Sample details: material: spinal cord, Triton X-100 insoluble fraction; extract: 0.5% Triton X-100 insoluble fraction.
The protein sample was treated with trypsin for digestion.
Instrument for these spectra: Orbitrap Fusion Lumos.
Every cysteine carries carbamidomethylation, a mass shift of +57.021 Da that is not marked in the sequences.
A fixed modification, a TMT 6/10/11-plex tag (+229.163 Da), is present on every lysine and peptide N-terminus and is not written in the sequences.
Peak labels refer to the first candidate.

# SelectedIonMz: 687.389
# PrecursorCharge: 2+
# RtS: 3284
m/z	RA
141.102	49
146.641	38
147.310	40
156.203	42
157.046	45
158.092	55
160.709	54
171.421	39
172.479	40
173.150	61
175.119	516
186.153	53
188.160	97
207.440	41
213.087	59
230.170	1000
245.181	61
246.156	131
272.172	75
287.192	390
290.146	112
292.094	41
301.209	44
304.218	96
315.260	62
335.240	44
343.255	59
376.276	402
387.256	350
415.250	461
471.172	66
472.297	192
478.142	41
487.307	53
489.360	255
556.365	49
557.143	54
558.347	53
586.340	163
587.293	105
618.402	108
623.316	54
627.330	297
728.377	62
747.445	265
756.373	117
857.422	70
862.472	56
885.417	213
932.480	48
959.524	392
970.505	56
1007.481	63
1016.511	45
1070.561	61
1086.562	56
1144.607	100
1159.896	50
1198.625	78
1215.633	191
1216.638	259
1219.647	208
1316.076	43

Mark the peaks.
mz,ion
376.276,y1 +K
489.360,y2 +L
618.402,y3 +E
747.445,y4 +E
862.472,y5 +D
959.524,y6 +P
287.192,b1 +G
415.250,b2 +Q
627.330,b4 +PD
756.373,b5 +E
885.417,b6 +E
1070.561,y7-NH3
387.256,a2
728.377,a5
857.422,a6
471.172,internal-PDEE
230.170,tag ion

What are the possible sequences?
- GQPDEELK, 0.90

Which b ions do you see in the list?
b1, b2, b4, b5 and b6.

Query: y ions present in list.
y1, y2, y3, y4, y5 and y6.

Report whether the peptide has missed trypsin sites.
No missed sites.

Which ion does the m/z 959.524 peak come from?
m/z: 959.524 | Ion: y6 | Description: the last 6 residues (PDEELK), charge 1+